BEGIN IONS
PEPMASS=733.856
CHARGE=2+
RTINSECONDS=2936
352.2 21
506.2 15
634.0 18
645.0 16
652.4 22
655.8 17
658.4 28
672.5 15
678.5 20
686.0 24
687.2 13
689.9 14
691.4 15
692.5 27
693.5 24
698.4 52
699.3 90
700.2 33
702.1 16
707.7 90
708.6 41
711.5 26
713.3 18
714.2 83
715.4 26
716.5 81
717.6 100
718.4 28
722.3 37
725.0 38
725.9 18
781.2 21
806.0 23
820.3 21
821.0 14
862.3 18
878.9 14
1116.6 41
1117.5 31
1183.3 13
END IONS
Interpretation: [Carbamidomethyl]-ILTSDVFQGC[Carbamidomethyl]NR (possible, 40%)
Observed mass: 1465.697 Da
Fragment annotation: y4 506.2 | a6 658.4 | precursor-H2O²⁺ 725.0 | y6 781.2 | y10 1183.3

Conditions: Cleavage enzyme: trypsin. The fragments were produced by CID. The fragment scans are low resolution (about ±0.5 m/z).